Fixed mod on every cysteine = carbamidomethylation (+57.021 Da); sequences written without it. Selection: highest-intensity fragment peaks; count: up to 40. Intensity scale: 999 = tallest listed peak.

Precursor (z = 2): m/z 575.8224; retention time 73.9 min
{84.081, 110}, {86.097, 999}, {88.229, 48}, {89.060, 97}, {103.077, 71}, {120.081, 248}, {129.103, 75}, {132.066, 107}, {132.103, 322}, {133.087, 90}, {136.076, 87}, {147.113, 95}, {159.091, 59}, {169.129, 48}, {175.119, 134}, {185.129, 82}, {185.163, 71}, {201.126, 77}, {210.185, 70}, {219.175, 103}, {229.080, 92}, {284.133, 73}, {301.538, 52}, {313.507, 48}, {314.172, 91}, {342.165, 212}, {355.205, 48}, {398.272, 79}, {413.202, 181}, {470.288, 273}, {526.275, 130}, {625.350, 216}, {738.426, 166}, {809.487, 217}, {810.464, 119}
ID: (+27.99)-EALAIVFFGR
Certainty: probable
Alternative assignments: -
Modified residues: formylation on the N-terminus
Molecular formula: C55H83N13O14
Calculated monoisotopic mass: 1149.6182 Da
Explained intensity: 51%
Bonds covered: 5 of 9
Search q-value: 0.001
Protein match: Amine oxidase [copper-containing] 3 (AOC3, Q16853)
Protein positions: 123-132
Species: Homo sapiens
Observed mass: 1149.630 Da
Order not fixed by the main ion series: E1-A2, I5-V6, F7-G9
What each peak is: 175.12 [y1 +R], 526.28 [y4 +FFG], 738.43 [y6 +IV], 229.08 [b2 +(+27.99)-EA], 342.17 [b3 +L], 413.20 [b4 +A], 625.35 [b6 +IV], 314.17 [a3], 185.13 [AL internal], 86.10 [L/I immonium], 120.08 [F immonium]

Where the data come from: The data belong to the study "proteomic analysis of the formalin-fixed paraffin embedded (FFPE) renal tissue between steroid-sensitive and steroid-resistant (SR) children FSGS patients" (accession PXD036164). The material is from Homo sapiens. Recorded for this sample: material: kidney biopsy, formalin-fixed paraffin-embedded; clinical group: focal segmental glomerulosclerosis (children). Digested with trypsin. Instrument: Q Exactive HF (fragmentation by HCD).